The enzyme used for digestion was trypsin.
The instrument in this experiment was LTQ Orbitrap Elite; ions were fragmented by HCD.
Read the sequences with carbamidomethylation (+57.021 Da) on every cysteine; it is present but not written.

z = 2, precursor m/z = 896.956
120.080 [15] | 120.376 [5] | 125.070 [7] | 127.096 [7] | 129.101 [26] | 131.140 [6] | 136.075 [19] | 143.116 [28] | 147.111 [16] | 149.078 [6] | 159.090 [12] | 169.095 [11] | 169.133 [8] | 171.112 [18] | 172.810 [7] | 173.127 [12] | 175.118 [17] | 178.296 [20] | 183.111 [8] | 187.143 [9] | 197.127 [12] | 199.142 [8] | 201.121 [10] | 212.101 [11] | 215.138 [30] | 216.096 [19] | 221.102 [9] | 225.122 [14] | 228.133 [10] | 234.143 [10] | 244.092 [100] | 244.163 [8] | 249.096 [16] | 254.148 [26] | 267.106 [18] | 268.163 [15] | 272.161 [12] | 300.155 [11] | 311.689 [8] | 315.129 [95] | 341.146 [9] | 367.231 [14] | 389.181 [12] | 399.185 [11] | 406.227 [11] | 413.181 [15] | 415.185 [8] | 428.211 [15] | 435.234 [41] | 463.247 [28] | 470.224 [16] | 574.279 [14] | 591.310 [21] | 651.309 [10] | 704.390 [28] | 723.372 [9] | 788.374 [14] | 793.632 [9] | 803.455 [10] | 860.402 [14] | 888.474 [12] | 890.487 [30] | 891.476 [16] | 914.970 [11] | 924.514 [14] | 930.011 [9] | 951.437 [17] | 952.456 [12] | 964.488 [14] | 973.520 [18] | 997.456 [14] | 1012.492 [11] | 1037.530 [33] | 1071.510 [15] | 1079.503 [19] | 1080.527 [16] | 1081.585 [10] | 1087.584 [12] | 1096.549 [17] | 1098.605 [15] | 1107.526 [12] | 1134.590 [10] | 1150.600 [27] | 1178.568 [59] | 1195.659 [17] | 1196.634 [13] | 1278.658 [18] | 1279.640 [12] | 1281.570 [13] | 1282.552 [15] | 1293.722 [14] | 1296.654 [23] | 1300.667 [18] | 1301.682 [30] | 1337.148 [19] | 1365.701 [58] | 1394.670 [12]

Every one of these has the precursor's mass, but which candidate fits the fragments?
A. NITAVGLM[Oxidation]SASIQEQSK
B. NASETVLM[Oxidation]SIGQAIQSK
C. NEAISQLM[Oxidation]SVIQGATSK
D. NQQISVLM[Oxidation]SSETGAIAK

Candidate C, NEAISQLM[Oxidation]SVIQGATSK. How many b and y ions does each candidate match? 3 for A, 2 for B, 15 for C and 1 for D.

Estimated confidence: 99%
Assigned peaks:
244.092 b2
315.129 b3
1365.701 y13
1037.530 y10
890.487 y9
704.390 y7
463.247 y5
1150.600 y11
129.101 y1-18
254.148 int AIS-18
591.310 y6
216.096 a2
1278.658 y12
973.520 y10-64
147.111 y1
428.211 b4
1071.510 b10-18
574.279 y6-17
389.181 int QLM[Oxidation]
272.161 int AIS
406.227 y4
234.143 y2
803.455 y8